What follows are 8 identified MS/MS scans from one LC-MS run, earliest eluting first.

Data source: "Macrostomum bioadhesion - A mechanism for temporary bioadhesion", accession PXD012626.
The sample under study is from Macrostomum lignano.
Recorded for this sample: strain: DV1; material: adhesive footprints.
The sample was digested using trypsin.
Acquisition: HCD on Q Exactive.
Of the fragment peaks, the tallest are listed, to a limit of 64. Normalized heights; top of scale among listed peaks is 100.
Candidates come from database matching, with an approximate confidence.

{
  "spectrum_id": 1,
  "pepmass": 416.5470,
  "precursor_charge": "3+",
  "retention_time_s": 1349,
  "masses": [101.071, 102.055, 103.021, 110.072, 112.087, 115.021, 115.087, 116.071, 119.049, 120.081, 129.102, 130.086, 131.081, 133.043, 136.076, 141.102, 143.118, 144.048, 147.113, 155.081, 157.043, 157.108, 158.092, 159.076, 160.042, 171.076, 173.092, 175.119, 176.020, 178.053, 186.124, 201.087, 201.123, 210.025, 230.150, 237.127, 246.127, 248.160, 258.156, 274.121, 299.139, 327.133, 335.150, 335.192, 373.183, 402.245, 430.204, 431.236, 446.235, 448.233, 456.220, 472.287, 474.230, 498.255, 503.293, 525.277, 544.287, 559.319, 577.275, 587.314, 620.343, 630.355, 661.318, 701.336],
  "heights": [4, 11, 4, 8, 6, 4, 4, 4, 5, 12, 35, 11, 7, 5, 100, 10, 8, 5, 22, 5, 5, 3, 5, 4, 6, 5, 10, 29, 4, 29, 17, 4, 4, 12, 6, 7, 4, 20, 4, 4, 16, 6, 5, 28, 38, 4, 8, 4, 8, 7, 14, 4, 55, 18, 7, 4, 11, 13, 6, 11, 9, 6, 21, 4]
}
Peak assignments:
- y1 +K, 147.113
- y2 +T, 248.160
- y3 +S, 335.192
- y4 +Y, 498.255
- y5 +Y, 661.318
- b2 +RT, 258.156
- b3 +D, 373.183
- b4 +T, 474.230
- b5 +I, 587.314
- y1-H2O, 129.102
- y1-NH3, 130.086
- y2-H2O, 230.150
- y2-NH3²⁺, 116.071
- b4-H2O, 456.220
- a4, 446.235
- a5, 559.319
- int. YY-CO, 299.139
- int. YY, 327.133
- immonium R-NH3, 112.087
- immonium Y, 136.076
Peptide call: RTDTIYYSTK, probability 0.99
Calculated monoisotopic mass: 1246.6194 Da
Bonds covered: 8 of 9

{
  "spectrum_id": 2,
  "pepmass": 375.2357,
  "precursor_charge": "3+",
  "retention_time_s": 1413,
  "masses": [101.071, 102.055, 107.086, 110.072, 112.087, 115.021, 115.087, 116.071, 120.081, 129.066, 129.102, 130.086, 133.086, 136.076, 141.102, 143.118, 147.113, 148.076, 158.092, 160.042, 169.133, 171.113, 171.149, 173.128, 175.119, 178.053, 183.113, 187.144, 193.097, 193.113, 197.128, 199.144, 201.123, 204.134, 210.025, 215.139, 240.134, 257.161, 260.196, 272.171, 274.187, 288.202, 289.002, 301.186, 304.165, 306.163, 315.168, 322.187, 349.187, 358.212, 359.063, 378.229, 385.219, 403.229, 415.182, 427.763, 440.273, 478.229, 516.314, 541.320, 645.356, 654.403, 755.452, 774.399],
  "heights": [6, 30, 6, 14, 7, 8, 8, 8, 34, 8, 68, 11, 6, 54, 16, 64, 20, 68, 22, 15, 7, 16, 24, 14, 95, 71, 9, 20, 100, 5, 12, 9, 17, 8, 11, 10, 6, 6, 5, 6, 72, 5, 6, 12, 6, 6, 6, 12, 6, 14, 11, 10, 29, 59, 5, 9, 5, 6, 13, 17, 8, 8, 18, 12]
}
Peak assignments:
- y1 +R, 175.119
- y3 +HK, 440.273
- y4 +T, 541.320
- y5 +I, 654.403
- y6 +T, 755.452
- y6²⁺, 378.229
- y7²⁺ +V, 427.763
- b2 +GL, 171.113
- y1-NH3, 158.092
- a2, 143.118
- immonium H, 110.072
- immonium R-NH3, 112.087
Peptide call: GLVVTITHKR, probability 0.99
Calculated monoisotopic mass: 1122.6873 Da
Bonds covered: 7 of 9

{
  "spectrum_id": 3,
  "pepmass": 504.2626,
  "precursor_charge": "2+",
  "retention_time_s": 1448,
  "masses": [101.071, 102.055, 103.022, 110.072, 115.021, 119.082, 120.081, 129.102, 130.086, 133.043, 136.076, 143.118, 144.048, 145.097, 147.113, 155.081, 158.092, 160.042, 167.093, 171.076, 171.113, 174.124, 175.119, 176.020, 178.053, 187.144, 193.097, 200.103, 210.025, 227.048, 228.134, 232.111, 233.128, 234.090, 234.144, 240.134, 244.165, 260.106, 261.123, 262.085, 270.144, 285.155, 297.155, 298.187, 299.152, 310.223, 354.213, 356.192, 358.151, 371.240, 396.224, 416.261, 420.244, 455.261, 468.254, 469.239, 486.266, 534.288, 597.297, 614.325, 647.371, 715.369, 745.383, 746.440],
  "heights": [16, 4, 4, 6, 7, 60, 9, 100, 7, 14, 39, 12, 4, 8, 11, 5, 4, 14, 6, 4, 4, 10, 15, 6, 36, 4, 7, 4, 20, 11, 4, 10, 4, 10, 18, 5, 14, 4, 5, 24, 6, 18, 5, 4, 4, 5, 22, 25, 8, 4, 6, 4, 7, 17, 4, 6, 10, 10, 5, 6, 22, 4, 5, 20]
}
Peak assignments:
- y1 +K, 147.113
- y2 +S, 234.144
- y4 +SV, 420.244
- y5 +N, 534.288
- y6 +L, 647.371
- y7 +V, 746.440
- b2 +TC(cam), 262.085
- y1-H2O, 129.102
- y1-NH3, 130.086
- a2, 234.090
- immonium C(cam), 133.043
Peptide call: TC(cam)VLNSVSK, probability 0.99
Calculated monoisotopic mass: 1006.5117 Da
Bonds covered: 6 of 8

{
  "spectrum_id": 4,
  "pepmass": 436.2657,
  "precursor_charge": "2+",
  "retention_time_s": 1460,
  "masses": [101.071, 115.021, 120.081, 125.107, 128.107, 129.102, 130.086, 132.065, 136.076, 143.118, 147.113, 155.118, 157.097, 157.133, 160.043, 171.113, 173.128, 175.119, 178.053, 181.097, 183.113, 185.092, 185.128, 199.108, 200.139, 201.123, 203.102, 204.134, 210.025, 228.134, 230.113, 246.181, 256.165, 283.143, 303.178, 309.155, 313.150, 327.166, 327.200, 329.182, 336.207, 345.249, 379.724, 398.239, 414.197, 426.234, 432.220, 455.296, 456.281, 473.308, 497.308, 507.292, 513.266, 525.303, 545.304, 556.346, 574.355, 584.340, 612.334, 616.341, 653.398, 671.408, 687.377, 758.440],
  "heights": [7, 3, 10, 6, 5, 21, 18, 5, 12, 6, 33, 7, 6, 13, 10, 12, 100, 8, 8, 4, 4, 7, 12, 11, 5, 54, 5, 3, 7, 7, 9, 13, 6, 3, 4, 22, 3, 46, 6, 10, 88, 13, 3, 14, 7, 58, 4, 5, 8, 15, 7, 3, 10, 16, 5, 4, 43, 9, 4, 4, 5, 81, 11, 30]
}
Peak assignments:
- y1 +K, 147.113
- y2 +V, 246.181
- y3 +V, 345.249
- y4 +Q, 473.308
- y5 +T, 574.355
- y6 +P, 671.408
- y6²⁺, 336.207
- y7 +S, 758.440
- y7²⁺, 379.724
- b2 +IS, 201.123
- y1-H2O, 129.102
- y1-NH3, 130.086
- y4-H2O, 455.296
- y4-NH3, 456.281
- y5-H2O, 556.346
- y6-H2O, 653.398
- y6-H2O²⁺, 327.200
- b2-H2O, 183.113
- a2, 173.128
- int. SP-CO, 157.097
- int. PT-CO, 171.113
- int. PT-H2O, 181.097
- int. SP, 185.092
- int. PT, 199.108
- int. QV-CO, 200.139
- int. QV, 228.134
- int. TQ, 230.113
- int. PTQ-H2O, 309.155
- int. PTQ, 327.166
- int. TQV, 329.182
- int. SPTQ, 414.197
- int. PTQV, 426.234
- int. PTQVV, 525.303
- immonium Q, 101.071
Peptide call: ISPTQVVK, probability 0.99
Calculated monoisotopic mass: 870.5175 Da
Bonds covered: 7 of 7

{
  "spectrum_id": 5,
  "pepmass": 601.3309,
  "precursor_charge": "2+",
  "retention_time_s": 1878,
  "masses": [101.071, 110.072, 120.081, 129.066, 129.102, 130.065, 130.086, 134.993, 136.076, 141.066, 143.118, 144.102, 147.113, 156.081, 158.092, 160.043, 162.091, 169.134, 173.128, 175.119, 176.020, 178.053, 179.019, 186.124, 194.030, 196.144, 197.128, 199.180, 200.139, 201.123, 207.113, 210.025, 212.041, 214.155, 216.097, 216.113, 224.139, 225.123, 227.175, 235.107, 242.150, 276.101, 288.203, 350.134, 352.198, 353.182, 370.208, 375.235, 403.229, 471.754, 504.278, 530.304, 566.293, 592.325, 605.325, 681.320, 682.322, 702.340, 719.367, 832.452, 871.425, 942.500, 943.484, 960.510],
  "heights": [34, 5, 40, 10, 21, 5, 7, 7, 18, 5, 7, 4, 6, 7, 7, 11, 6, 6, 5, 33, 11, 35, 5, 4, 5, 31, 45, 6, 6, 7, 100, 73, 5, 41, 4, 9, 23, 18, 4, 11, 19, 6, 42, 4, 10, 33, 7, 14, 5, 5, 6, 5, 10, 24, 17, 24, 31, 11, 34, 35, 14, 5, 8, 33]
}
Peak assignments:
- y1 +R, 175.119
- y2 +L, 288.203
- y3 +S, 375.235
- y4 +E, 504.278
- y5 +T, 605.325
- y6 +N, 719.367
- y7 +L, 832.452
- y8 +Q, 960.510
- b2 +QL, 242.150
- b3 +Q, 370.208
- y1-NH3, 158.092
- y6-NH3, 702.340
- y8-H2O, 942.500
- y8-NH3, 943.484
- y8-H2O²⁺, 471.754
- b2-H2O, 224.139
- b2-NH3, 225.123
- b3-H2O, 352.198
- b3-NH3, 353.182
- a1, 101.071
- a2, 214.155
- prec-H2O²⁺, 592.325
- int. SL-CO, 173.128
- int. SL, 201.123
- int. NT, 216.097
Peptide call: QLQLNTESLR, probability 0.99
Calculated monoisotopic mass: 1200.6463 Da
Bonds covered: 8 of 9

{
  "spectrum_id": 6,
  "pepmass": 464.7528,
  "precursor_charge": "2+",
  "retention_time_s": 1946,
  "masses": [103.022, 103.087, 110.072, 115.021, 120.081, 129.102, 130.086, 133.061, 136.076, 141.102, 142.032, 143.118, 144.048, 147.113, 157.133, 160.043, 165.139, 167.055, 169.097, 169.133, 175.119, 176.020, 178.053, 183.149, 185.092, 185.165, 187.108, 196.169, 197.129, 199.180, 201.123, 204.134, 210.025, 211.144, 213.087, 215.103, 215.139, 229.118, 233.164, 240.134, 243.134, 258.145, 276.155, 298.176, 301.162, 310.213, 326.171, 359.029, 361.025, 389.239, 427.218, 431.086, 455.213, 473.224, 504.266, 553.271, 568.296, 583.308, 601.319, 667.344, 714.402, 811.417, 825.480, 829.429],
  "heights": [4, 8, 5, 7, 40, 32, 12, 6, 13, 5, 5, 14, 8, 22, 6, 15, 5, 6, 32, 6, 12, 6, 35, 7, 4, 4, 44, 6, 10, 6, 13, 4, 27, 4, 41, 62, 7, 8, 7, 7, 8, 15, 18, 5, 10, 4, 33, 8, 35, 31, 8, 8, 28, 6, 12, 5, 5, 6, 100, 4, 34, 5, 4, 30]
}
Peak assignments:
- y1 +K, 147.113
- y2 +E, 276.155
- y3 +L, 389.239
- y4 +D, 504.266
- y5 +P, 601.319
- y5²⁺, 301.162
- y6 +L, 714.402
- y7 +D, 829.429
- b2 +VD, 215.103
- y1-H2O, 129.102
- y1-NH3, 130.086
- y2-H2O, 258.145
- y5-H2O, 583.308
- y7-H2O, 811.417
- a2, 187.108
- int. LP-CO, 183.149
- int. PD-CO, 185.092
- int. DL-CO, 201.123
- int. LP, 211.144
- int. PD, 213.087
- int. LE-CO, 215.139
- int. DL, 229.118
- int. LE, 243.134
- int. DLP, 326.171
- int. PDLE, 455.213
Peptide call: VDLPDLEK, probability 0.99
Calculated monoisotopic mass: 927.4913 Da
Bonds covered: 7 of 7

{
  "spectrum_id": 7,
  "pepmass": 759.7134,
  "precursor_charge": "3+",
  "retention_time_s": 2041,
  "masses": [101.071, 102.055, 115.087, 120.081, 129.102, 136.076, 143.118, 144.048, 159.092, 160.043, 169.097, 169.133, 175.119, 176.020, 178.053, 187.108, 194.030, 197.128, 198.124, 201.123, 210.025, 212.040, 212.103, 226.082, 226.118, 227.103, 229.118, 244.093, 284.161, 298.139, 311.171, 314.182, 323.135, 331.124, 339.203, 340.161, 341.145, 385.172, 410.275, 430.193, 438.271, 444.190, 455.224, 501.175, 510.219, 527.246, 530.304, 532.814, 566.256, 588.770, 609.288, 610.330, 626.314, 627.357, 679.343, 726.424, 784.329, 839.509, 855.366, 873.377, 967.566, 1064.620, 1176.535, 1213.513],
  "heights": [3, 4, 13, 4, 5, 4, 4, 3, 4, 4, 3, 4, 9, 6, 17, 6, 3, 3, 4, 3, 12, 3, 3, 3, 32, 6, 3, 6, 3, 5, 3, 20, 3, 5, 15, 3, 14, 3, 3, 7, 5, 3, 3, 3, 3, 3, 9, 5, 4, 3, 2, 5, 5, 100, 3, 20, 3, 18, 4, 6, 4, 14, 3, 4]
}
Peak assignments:
- y1 +R, 175.119
- y5, 530.304
- y6 +P, 627.357
- y6²⁺, 314.182
- y7 +V, 726.424
- y8 +L, 839.509
- y9 +Q, 967.566
- y10 +P, 1064.620
- y10²⁺, 532.814
- b2 +VS, 187.108
- b4 +EN, 430.193
- b5 +P, 527.246
- b6 +V, 626.314
- b8 +SC(cam), 873.377
- b11 +PEN, 1213.513
- y6-NH3, 610.330
- b2-H2O, 169.097
- b3-H2O, 298.139
- b5-NH3, 510.219
- b6-NH3, 609.288
- b8-H2O, 855.366
- int. PV-CO, 169.133
- int. PV, 197.128
- int. PQ-CO, 198.124
- int. NP, 212.103
- int. EN-H2O, 226.082
- int. PQ, 226.118
- int. PE, 227.103
- int. EN, 244.093
- int. PVS, 284.161
- int. NPV, 311.171
- int. ENP-H2O, 323.135
- int. SEN, 331.124
- int. PQL, 339.203
- int. NPQ, 340.161
- int. ENP, 341.145
- int. PQLV, 438.271
- int. PVSC(cam), 444.190
- int. C(cam)PEN, 501.175
- int. PENPQ, 566.256
- int. PENPQL, 679.343
- immonium Q, 101.071
- immonium E, 102.055
Peptide call: VSENPVSC(cam)PENPQLVPGALNR, probability 0.99
Calculated monoisotopic mass: 2276.1219 Da
Bonds covered: 12 of 20

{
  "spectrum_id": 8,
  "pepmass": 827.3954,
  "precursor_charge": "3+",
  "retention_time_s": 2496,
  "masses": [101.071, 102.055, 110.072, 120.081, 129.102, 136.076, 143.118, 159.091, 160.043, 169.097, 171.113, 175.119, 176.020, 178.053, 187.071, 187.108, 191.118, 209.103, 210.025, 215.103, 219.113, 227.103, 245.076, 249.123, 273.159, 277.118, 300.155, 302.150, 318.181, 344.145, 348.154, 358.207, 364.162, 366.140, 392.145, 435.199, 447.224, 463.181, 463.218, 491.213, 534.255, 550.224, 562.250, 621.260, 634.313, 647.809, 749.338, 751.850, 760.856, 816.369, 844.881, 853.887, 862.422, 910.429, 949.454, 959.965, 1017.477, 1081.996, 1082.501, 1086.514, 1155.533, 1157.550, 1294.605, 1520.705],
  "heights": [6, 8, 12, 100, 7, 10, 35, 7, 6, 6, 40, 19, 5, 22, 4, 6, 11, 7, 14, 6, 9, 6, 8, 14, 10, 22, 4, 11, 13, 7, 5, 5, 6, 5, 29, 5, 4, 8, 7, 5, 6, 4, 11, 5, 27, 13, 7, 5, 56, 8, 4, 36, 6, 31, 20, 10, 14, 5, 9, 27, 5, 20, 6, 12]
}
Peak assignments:
- y1 +R, 175.119
- y4 +C(cam)LW, 634.313
- y5 +D, 749.338
- y6 +I, 862.422
- y7 +S, 949.454
- y8 +H, 1086.514
- y9 +A, 1157.550
- y10 +H, 1294.605
- y10²⁺, 647.809
- y12 +PE, 1520.705
- y12²⁺, 760.856
- y14²⁺ +GE, 853.887
- y15²⁺ +L, 910.429
- y16²⁺ +V, 959.965
- y17²⁺ +D, 1017.477
- y18²⁺ +E, 1081.996
- y19²⁺ +F, 1155.533
- b2 +VA, 171.113
- b3 +F, 318.181
- b4 +E, 447.224
- b5 +D, 562.250
- y12-H2O²⁺, 751.850
- y13-H2O²⁺, 816.369
- y14-H2O²⁺, 844.881
- a2, 143.118
- a5, 534.255
- int. GE, 187.071
- int. DV-CO, 187.108
- int. AF-CO, 191.118
- int. HA, 209.103
- int. DV, 215.103
- int. AF, 219.113
- int. EP, 227.103
- int. ED, 245.076
- int. FE-CO, 249.123
- int. FE, 277.118
- int. LGE, 300.155
- int. EDV, 344.145
- int. AFE, 348.154
- int. PEH, 364.162
- int. FED, 392.145
- int. PEHA, 435.199
- int. AFED, 463.181
- int. FEDV, 491.213
- immonium E, 102.055
- immonium H, 110.072
- immonium F, 120.081
- immonium W, 159.091
- y18²⁺ 13C, 1082.501
Peptide call: VAFEDVLGEPEHAHSIDC(cam)LWR, probability 0.99
Calculated monoisotopic mass: 2479.1590 Da
Bonds covered: 15 of 20